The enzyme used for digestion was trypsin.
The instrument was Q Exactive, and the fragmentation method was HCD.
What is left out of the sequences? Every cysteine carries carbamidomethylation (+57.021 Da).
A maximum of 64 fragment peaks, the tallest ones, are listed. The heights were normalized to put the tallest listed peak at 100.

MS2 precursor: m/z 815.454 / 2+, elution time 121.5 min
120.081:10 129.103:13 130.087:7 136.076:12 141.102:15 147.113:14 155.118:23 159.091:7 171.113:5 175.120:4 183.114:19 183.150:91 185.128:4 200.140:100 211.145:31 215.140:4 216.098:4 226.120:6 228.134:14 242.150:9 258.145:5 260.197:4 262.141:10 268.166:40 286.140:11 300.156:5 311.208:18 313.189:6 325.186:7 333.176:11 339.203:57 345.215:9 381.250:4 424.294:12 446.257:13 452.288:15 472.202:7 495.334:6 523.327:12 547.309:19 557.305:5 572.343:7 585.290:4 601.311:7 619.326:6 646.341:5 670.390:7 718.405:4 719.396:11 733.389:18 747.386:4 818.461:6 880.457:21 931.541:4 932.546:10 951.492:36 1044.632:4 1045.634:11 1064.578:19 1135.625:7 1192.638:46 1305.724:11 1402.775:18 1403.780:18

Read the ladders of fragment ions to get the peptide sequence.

Precursor: m/z 815.454; charge: 2+; neutral mass: 1628.893 Da.

y series, read from the C-terminus, starting from water plus a proton (19.018):
y1 147.113: +128.095 = K
y2 262.141: +115.028 = D
y3 333.176: +71.035 = A
y4 446.257: +113.081 = L/I
y5 547.309: +101.052 = T
y6 733.389: +186.080 = W
y7 880.457: +147.068 = F
y8 951.492: +71.035 = A
y9 1064.578: +113.086 = L/I
y10 1135.625: +71.047 = A
y11 1192.638: +57.013 = G
y12 1305.724: +113.086 = L/I
y13 1402.775: +97.051 = P
Mass difference, last y ion to MH+: 227.13 = tentatively A + R, or L/I + N, or Q + V, order unknown

b ladder, read from the N-terminal end, beginning with a proton (1.007):
b2 228.134: +227.127 = tentatively A + R, or L/I + N, or Q + V, order unknown
b3 325.186: +97.052 = P

Reading, N- to C-terminus: (227.127 Da)PLGALAFWTLADK (unresolved stretches are given as masses). L stands for leucine or isoleucine, which have the same mass.

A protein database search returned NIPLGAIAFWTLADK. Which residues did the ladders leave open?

NI weighs 227.127, for the gap of 227.127.
Whole peptide: calculated 1628.893 Da, measured 1628.893.

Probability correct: 99%
Fragment assignments: 120.081 = Imm-F | 129.103 = y1-H2O | 130.087 = y1-NH3 | 147.113 = y1 | 159.091 = Imm-W | 171.113 = int LG | 183.150 = int IP-CO | 185.128 = int AI | 200.140 = a2 | 211.145 = int IP | 215.140 = int TL | 228.134 = b2 | 242.150 = int LGA | 262.141 = y2 | 268.166 = int PLG | 300.156 = int LAD | 313.189 = int GAIA | 325.186 = b3 | 333.176 = y3 | 339.203 = int PLGA | 381.250 = int IPLG | 446.257 = y4 | 452.288 = int PLGAI | 523.327 = int PLGAIA | 547.309 = y5 | 733.389 = y6 | 880.457 = y7 | 951.492 = y8 | 1064.578 = y9 | 1135.625 = y10 | 1192.638 = y11 | 1305.724 = y12 | 1402.775 = y13 | 1403.780 = y13 isotope